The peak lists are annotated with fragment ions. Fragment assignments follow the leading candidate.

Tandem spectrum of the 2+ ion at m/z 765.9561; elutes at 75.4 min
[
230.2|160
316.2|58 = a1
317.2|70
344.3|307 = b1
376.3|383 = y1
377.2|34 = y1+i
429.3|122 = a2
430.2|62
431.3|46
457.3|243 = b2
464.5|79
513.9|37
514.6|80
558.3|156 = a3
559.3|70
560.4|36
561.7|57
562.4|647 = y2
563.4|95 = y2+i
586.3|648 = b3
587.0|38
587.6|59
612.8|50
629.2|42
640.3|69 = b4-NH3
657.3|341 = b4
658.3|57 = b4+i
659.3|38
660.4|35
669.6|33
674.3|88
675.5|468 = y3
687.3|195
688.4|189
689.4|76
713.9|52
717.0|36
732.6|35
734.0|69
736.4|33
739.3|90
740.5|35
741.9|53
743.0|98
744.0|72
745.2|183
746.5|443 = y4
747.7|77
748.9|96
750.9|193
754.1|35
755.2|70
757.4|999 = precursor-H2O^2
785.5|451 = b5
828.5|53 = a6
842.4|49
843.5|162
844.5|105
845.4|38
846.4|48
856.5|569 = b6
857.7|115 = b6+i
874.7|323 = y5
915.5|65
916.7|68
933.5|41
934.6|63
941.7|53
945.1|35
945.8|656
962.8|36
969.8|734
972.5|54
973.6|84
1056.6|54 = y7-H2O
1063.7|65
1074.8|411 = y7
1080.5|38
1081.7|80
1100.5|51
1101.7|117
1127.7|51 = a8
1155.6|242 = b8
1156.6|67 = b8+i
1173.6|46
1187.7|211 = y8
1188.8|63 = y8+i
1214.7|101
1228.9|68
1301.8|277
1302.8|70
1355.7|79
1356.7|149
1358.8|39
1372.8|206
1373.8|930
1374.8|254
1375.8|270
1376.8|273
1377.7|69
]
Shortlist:
1. (tmt)-NLEAQALWK(tmt) - 0.99
Modified residues: a TMT 6/10/11-plex tag on the N-terminus and a TMT 6/10/11-plex tag on K9
Chemical formula: C65[13C]8H117N15[15N]2O18
Error: +0.3 ppm
Intensity explained: 48%
Bond coverage: 8 of 8
Organism: Homo sapiens
Neutral mass: 1529.898 Da
Stretches of unproven order: none

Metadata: Species: Homo sapiens. Experimental condition: material: bronchoalveolar lavage fluid supernatant; mixed groups: active TB pretreatment and end of treatment in one TMT set; extract: albumin and IgG depleted, C18 StageTip fractionated peptides; fraction: fraction 7. The protease here was trypsin. Note that the data were acquired on Orbitrap Fusion Lumos with CID fragmentation. The fragment scans are low resolution (about ±0.5 m/z).